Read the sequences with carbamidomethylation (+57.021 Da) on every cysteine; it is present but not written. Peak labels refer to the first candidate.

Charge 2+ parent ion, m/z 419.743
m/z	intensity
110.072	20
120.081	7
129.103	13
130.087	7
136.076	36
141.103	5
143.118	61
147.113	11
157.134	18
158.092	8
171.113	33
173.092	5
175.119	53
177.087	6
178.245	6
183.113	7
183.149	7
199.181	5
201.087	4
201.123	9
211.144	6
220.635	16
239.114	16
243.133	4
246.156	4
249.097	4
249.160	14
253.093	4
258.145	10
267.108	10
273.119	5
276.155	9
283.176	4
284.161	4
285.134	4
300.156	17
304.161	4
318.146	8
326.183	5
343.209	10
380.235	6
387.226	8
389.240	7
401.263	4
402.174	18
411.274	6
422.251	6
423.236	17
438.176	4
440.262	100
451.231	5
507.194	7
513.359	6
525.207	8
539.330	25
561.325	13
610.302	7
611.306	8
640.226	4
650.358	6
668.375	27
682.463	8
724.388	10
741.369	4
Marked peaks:
175.12 y1
246.16 y2
343.21 y3
440.26 y4
220.64 y4 2+
539.33 y5
668.38 y6
171.11 b2
300.16 b3
158.09 y1-NH3
326.18 y3-NH3
422.25 y4-H2O
423.24 y4-NH3
650.36 y6-H2O
143.12 a2
243.13 internal LE
Assignment: GLEVPPAR
Probability correct: 0.99
Other candidates: none
Modified residues: none | Monoisotopic mass: 837.4709 Da | Cleavages seen: 6 of 7 | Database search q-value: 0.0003 | Source protein: Arginine--tRNA ligase (argS, Q2RFU7) | Position in protein: 458-465 | Organism: Moorella thermoacetica | Measured neutral mass: 837.471 Da

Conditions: The sample under study is from Moorella thermoacetica ATCC 39073. The sample: strain: ATCC 39073. Enzyme used for proteolysis: trypsin. The peptide ions were fragmented by HCD; the mass spectrometer was Orbitrap Fusion Lumos.